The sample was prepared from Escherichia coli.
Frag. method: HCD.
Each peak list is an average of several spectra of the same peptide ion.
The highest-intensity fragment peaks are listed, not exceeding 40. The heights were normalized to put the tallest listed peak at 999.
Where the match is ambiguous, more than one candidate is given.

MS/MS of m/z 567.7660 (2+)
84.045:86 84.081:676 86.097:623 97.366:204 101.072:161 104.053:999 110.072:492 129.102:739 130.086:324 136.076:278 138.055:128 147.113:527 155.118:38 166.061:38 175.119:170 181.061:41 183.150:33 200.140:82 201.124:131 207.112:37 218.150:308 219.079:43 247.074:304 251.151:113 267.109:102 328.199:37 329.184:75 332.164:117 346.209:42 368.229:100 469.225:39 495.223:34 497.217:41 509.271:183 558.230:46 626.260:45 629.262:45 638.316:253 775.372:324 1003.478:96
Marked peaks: immonium E-H2O = 84.045; immonium K-NH3 = 84.081; immonium L/I = 86.097; immonium Q = 101.072; immonium M = 104.053; immonium H = 110.072; y1-H2O = 129.102; y1-NH3 = 130.086; immonium Y = 136.076; y1 = 147.113; y2-H2O = 200.140; y2-NH3 = 201.124; y2 = 218.150; a2 = 219.079; b2 = 247.074; internal LH = 251.151; internal HE = 267.109; y3-H2O = 328.199; y3-NH3 = 329.184; a3 = 332.164; y3 = 346.209; a4 = 469.225; internal N[Deamidated]LHE = 495.223; b4 = 497.217; y4 = 509.271; internal HEYQ = 558.230; b5 = 626.260; y5 = 638.316; y6 = 775.372; y8 = 1003.478
Assignment: MN[Deamidated]LHEYQAK
ID confidence: 0.99
Modified residues: deamidation on N2; Elemental formula: C49H75N13O16S; Calculated monoisotopic mass: 1133.5175 Da; Cleavages seen: 8 of 8; Source protein: Succinate--CoA ligase [ADP-forming] subunit beta (sucC, P0A836); Position in protein: 1-9